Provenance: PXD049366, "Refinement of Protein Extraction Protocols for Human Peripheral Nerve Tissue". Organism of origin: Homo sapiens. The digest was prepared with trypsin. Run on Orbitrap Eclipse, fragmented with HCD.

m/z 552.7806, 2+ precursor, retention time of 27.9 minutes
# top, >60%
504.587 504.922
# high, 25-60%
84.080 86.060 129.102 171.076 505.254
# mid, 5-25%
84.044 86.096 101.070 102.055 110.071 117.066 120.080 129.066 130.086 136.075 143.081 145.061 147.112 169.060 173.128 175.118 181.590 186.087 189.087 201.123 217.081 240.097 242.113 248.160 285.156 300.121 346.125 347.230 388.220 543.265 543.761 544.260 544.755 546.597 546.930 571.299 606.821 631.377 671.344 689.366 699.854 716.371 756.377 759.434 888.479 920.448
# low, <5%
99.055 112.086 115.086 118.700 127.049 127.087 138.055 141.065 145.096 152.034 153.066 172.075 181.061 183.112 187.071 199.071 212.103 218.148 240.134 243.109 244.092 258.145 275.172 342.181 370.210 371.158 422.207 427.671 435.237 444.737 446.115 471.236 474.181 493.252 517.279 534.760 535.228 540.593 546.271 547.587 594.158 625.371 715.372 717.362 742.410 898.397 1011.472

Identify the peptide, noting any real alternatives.
1. TDEQGNIVTK (99%)

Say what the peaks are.
y_1 (147.112), y_2 (248.160), y_3 (347.230), y_6 (631.377), y_7 (759.434), y_8 (888.479), y_8++ (444.737), b_2 (217.081), b_3 (346.125), b_4 (474.181), y_1-H2O (129.102), y_1-NH3 (130.086), y_7-NH3 (742.410), y_9-H2O++ (493.252), b_2-H2O (199.071), a_2 (189.087), p-NH3++ (544.260), E-H2O immonium (84.044), K-NH3 immonium (84.080), L/I immonium (86.096), Q immonium (101.070), E immonium (102.055)